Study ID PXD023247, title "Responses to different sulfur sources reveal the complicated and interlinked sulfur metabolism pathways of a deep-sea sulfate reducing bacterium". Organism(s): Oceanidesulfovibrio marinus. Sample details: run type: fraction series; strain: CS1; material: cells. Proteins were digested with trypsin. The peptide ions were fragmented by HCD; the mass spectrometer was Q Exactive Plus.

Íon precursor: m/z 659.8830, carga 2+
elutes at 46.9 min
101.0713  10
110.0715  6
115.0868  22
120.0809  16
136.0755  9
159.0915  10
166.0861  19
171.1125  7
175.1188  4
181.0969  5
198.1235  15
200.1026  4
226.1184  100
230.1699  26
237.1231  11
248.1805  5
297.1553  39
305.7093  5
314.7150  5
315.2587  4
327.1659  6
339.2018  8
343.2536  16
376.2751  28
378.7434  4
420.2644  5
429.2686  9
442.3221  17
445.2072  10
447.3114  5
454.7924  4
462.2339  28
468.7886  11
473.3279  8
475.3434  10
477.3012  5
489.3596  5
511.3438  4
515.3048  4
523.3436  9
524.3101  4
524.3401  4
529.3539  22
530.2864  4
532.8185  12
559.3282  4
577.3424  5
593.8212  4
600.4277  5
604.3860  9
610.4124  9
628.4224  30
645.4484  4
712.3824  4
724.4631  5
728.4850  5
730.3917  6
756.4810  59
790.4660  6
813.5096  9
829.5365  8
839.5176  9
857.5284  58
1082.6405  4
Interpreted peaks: y1 +F 166.09; y2 +A 237.12; y4 +PQ 462.23; b1 +[TMT6plex]-L 343.25; b2 +V 442.32; b3 +S 529.35; b4 +V 628.42; b5 +Q 756.48; b6 +T 857.53; b8 +PQ 1082.64; y4-NH3 445.21; b3-H2O 511.34; b4-H2O 610.41; b6-H2O 839.52; a1 315.26; a4 600.43; a5 728.49; a6 829.54; internal PQA 297.16; internal QTP 327.17; Imm-Q 101.07; Imm-F 120.08; intact tag 230.17
Candidate: [TMT6plex]-LVSVQTPQAF (confident)
Modified residues: a TMT 6/10/11-plex tag on the N-terminus
Calculated monoisotopic mass: 1317.7495 Da
Precursor error: +1.4 ppm
Matched intensity: 52%
Bonds covered: 8 of 9
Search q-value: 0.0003
Precursor neutral mass: 1317.751 Da
Peptide ends: one end was not made by the enzyme
Residues the ladder does not order: P7-Q8